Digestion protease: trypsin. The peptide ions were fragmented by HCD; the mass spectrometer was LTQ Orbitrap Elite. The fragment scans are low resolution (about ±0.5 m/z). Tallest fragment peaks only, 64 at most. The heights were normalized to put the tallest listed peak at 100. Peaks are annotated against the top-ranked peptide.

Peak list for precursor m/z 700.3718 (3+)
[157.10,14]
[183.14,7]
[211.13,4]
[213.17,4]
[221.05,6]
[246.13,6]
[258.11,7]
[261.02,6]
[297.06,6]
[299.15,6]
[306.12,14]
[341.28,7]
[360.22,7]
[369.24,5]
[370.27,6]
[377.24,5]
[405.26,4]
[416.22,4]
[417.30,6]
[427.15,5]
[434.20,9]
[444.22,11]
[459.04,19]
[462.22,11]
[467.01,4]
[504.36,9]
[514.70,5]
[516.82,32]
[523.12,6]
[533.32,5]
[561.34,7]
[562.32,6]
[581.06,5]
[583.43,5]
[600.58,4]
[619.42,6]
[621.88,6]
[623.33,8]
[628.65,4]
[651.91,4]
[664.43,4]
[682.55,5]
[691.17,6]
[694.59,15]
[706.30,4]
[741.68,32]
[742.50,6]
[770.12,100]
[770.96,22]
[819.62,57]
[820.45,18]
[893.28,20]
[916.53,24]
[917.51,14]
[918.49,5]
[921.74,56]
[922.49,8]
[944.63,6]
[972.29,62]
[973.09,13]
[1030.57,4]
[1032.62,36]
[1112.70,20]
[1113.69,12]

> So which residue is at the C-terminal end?
Lysine, i.e. K.

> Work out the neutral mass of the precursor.
That works out to 2098.094 Da: (m/z − 1.00728) × 3.

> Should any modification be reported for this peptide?
None.

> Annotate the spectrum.
770.12 [y15^2] | 972.29 [y19^2] | 819.62 [y7 or y16^2] | 921.74 [y18^2] | 741.68 [y14^2] | 916.53 [y8] | 893.28 [y17^2] | 1112.70 [y10] | 459.04 [y8^2] | 694.59 [p-H2O^3] | 157.10 [b2] | 917.51 [y8 M+1] | 1113.69 [y10 M+1] | 462.22 [b5] | 444.22 [b5-H2O] | 504.36 [y4] | 258.11 [b3] | 561.34 [b6] | 619.42 [y5] | 246.13 [y2] | 664.43 [y12^2] | 706.30 [y6]

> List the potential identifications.
GVTGFVGPGSKPVPLSDEEVK
Confidence in the match: 0.99

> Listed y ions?
y2, y4, y5, y6, y8, y10, y12, y14, y15, y17, y18 and y19.

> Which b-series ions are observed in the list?
b2, b3, b5 and b6.

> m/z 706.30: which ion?
At m/z 706.30: y6, corresponding to the last 6 residues (SDEEVK), charge 1+.

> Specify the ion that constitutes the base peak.
m/z 770.12 is assigned as y15^2, that is, the last 15 residues (GPGSKPVPLSDEEVK), charge 2+.